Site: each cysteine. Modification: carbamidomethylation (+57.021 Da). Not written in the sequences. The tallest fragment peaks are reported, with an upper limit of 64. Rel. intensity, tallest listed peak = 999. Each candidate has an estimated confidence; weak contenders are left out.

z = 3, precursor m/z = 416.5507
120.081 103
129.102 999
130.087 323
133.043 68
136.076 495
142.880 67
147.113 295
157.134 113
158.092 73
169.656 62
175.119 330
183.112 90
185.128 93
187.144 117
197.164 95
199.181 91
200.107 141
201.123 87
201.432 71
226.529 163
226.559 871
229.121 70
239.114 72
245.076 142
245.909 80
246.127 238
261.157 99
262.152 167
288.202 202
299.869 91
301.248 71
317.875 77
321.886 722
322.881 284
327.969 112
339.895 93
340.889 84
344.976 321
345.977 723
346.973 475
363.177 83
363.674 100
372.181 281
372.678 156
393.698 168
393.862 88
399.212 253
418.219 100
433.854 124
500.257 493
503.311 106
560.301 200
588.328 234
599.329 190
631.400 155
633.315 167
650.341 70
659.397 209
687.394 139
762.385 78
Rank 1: KIDEYVTHSR (near certain, 99%)
Formula: C54H86N16O18 | Precursor mass error: -0.3 ppm | Explained intensity: 18% | Backbone bonds with an ion: 6 of 9 | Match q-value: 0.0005 | Measured neutral mass: 1246.630 Da | Termini: one end was not made by the enzyme
Peaks accounted for:
imm(Y)	136.076
y1-NH3	158.092
y1	175.119
y3²⁺	200.107
y2	262.152
y3	399.212
y4	500.257
y5	599.329
y6	762.385

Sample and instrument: Organism(s): Fomitopsis pinicola. Proteins run briefly into SDS-PAGE, excised as a single band, trypsin digested; peptides analysed by LC-MS/MS on an Orbitrap (Q-Exactive HF / Exploris 480). enzyme=trypsin. Measured on Orbitrap Exploris 480.